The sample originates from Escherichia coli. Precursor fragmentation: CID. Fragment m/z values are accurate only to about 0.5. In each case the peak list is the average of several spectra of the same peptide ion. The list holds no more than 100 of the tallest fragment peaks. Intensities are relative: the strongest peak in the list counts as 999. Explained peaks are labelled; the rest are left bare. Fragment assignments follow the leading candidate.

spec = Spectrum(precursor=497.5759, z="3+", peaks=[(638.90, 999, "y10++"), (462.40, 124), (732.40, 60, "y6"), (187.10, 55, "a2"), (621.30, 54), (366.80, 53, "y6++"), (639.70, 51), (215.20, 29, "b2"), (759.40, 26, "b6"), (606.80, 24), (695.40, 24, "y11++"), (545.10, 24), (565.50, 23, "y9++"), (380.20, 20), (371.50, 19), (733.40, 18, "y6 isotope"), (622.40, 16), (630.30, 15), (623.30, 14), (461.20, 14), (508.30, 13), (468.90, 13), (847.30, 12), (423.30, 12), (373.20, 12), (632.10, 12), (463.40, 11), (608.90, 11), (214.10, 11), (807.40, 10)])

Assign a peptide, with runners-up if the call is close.
TIFHLM(ox)PC(cam)AEQK, probability 0.99

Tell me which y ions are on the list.
y6, y9, y10 and y11.

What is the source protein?
CDP-diacylglycerol--serine O-phosphatidyltransferase PssA (pssA, P23830), residues 255 to 266.

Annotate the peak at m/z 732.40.
m/z 732.40: y6, the last 6 residues (PCAEQK), charge 1+.

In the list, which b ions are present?
b2 and b6.